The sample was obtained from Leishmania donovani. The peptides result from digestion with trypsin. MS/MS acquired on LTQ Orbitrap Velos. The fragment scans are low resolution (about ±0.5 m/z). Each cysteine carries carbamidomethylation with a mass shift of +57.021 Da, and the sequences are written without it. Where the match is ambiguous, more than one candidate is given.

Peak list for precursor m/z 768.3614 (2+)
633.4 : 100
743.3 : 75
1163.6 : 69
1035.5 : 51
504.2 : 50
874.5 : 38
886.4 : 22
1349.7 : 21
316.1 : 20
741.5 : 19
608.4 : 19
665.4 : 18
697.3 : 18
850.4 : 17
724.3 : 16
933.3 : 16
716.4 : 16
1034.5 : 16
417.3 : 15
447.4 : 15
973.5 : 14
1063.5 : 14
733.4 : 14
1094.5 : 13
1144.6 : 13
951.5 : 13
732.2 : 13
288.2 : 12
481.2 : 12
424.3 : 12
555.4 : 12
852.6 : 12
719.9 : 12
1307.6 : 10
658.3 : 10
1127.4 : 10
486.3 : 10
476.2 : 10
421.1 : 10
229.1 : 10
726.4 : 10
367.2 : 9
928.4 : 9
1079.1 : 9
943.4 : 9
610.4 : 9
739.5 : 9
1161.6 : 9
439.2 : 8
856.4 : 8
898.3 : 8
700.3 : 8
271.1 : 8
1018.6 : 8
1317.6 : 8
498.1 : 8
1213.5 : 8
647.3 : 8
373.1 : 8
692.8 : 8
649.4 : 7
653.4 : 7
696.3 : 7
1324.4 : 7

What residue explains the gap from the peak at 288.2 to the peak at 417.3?
Gap: 129.1 | Match: glutamate (E) | Residue mass: 129.0

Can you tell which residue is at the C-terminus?
R (arginine).

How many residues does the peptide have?
Residue count: 13.

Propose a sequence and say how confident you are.
SVGEECIQESELR
Confidence: secure
Not ruled out: none close

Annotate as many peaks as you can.
  633.4 y5+
  1163.6 y9+
  504.2 y4+
  874.5 y7+
  886.4 b8-NH3+
  1349.7 y11+
  1034.5 y8+
  417.3 y3+
  288.2 y2+
  486.3 y4-H2O+
  373.1 b4+

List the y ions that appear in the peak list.
y2, y3, y4, y5, y7, y8, y9 and y11.

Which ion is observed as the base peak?
Assignment for m/z 633.4: y5+, i.e. the last 5 residues (ESELR), charge 1+.

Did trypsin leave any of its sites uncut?
Missed cleavages: none.